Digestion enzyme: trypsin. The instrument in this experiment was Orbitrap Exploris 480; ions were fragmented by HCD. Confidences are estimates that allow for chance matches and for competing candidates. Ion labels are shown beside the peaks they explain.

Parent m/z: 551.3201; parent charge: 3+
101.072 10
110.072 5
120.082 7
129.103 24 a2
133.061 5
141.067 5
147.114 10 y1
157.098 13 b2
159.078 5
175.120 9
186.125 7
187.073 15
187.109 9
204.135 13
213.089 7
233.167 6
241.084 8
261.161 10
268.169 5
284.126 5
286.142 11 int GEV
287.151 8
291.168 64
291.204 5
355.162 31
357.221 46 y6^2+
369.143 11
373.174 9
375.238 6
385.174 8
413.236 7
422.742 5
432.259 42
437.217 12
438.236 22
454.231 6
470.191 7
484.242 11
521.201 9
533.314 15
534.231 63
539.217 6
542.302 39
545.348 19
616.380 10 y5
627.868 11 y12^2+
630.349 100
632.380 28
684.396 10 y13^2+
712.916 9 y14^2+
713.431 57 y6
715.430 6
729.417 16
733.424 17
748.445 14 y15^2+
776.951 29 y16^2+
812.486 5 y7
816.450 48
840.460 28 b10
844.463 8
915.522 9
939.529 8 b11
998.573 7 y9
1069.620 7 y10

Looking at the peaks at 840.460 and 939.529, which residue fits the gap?
The gap equals 99.069 and corresponds to valine (V), which has a residue mass of 99.068.

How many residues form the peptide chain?
17 amino acid residues.

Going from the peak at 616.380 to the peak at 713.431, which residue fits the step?
Difference 97.051, in line with proline (P) (residue mass 97.053).

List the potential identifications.
1. VGAGLGKAGEVPEAIRK | 90%

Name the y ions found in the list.
y1, y5, y6, y7, y9, y10, y12, y13, y14, y15 and y16.